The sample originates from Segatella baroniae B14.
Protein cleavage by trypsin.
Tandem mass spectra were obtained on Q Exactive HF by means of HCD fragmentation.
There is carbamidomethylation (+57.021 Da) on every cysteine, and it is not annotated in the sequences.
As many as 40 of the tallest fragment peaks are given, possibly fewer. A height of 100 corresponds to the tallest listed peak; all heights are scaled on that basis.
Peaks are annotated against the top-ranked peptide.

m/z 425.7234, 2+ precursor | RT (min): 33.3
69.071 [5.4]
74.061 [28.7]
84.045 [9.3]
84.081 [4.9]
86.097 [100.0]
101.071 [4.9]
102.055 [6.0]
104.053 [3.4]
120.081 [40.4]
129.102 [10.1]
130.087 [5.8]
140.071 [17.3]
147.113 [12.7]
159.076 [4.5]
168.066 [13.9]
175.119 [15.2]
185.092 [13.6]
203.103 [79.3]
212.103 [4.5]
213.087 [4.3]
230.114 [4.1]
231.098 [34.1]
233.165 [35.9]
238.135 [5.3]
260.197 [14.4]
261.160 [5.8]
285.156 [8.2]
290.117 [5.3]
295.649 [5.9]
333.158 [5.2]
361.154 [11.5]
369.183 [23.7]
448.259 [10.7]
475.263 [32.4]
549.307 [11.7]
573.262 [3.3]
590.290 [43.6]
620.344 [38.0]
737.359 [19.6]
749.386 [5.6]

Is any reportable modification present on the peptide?
The answer is no.

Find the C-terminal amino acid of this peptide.
K, lysine.

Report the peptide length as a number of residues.
Number of residues: 8.

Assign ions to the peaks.
147.113 y1 +K, 260.197 y2 +I, 448.259 y4 +GM, 549.307 y5 +T, 620.344 y6 +A, 749.386 y7 +E, 231.098 b2 +TE, 129.102 y1-H2O, 130.087 y1-NH3, 213.087 b2-H2O, 74.061 a1, 203.103 a2, 159.076 internal-TG, 212.103 internal-ATG-H2O, 230.114 internal-ATG, 290.117 internal-TGM, 361.154 internal-ATGM, 84.045 imm E-H2O, 84.081 imm K-NH3, 86.097 imm L/I, 102.055 imm E, 104.053 imm M

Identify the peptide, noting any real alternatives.
1. TEATGMIK	strong, 90%

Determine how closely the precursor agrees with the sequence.
The error is +6.6 ppm relative to the theoretical m/z of 425.7206.

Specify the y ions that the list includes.
y1, y2, y4, y5, y6 and y7.

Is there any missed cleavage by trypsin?
No missed sites.